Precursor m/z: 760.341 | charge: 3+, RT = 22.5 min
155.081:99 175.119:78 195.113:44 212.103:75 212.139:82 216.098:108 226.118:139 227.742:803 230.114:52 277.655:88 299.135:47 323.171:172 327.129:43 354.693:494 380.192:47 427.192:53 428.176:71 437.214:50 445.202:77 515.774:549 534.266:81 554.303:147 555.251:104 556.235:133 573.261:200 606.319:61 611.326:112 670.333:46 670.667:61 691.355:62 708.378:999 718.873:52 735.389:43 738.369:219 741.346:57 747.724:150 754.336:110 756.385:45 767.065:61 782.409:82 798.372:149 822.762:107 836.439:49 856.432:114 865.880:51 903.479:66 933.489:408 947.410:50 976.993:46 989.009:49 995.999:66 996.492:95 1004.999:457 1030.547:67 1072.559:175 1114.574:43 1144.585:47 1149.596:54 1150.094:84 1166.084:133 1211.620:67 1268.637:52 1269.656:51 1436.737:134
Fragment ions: 175.119 [y1]; 865.880 [y15++]; 947.410 [y16++]; 216.098 [b2]; 754.336 [parent-H2O+++]
Hits:
  QSGLYDGQTHQTVTNC[+57.0215]AQDR [60%]
Neutral mass: 2278.001 Da
Probable second peptide in the scan: QTSQQPAGPPAQQRPPPQGGPPQPGPGPQR/4 at m/z 760.39, with 230.114 [b2]; 445.202 [b4]; 554.303 [y5]; 573.261 [b5]; 611.326 [y6]; 708.378 [y7]; 798.372 [b8]; 836.439 [y8]; 933.489 [y9]; 1030.547 [y10]; 1144.585 [y12]

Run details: Digest: trypsin. Precursor fragmentation: HCD.